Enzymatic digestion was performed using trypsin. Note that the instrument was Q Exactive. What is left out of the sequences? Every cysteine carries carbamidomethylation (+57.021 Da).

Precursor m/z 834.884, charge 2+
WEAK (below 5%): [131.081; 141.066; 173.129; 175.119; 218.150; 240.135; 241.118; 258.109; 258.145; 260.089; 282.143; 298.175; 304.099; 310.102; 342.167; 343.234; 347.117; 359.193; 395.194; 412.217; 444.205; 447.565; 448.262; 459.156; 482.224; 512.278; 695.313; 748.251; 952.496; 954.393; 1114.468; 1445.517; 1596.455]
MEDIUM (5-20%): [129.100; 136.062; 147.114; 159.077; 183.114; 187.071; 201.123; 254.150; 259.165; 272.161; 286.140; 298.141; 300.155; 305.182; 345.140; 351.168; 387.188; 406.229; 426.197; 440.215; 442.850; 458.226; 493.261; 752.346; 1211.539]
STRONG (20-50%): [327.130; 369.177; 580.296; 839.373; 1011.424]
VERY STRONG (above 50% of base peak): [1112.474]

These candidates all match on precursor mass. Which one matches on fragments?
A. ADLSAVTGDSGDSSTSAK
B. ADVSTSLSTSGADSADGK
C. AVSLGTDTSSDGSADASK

The answer is ADLSAVTGDSGDSSTSAK, option A.

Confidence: 0.99
Marked peaks: {"y(12)": 1112.474, "y(9)": 839.373, "y(11)": 1011.424, "y(6)": 580.296, "b(4)-H2O": 369.177, "y(1)": 147.114, "y(2)-NH3": 201.123, "a(2)": 159.077, "b(4)": 387.188, "y(13)": 1211.539, "y(3)": 305.182, "b(5)": 458.226, "y(1)-H2O": 129.100, "y(5)": 493.261, "b(3)": 300.155, "y(4)": 406.229, "b(2)": 187.071, "a(3)": 272.161, "b(5)-H2O": 440.215, "y(8)": 752.346, "internal SAV": 258.145, "internal GDS": 260.089, "y(10)": 954.393, "y(2)": 218.150, "a(4)": 359.193, "b(3)-H2O": 282.143, "y(7)": 695.313, "internal SAV-H2O": 240.135, "internal SGDS": 347.117}